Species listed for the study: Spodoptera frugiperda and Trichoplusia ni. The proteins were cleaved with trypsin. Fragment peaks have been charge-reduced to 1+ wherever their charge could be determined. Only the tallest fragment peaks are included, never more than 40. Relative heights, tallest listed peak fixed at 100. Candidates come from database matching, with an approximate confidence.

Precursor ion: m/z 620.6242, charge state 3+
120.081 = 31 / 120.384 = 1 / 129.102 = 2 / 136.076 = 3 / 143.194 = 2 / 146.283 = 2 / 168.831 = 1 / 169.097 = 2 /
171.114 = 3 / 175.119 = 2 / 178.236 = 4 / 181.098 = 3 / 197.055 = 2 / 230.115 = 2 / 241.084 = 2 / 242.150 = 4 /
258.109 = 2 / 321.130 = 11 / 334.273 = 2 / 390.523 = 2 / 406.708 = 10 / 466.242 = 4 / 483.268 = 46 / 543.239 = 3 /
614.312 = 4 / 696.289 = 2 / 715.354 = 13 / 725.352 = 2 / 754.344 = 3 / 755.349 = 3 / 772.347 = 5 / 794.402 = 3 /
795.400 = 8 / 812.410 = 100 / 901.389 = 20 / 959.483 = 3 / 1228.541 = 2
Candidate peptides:
#1 APDTASTQEFPTMPGGPR: 99%
Modified residues: none
Chemical formula: C79H122N22O28S
Precursor error: -0.6 ppm
Neutral mass: 1858.851 Da
Labelled peaks: {"y1": 175.119, "y5": 483.268, "y6": 614.312, "y7": 715.354, "y8": 812.410, "y8++": 406.708, "y9": 959.483, "b2": 169.097, "b6": 543.239, "b8": 772.347, "b9": 901.389, "y5-NH3": 466.242, "y8-H2O": 794.402, "b8-H2O": 754.344, "b12-H2O": 1228.541, "internal TQ": 230.115, "internal QE": 258.109, "Imm-F": 120.081}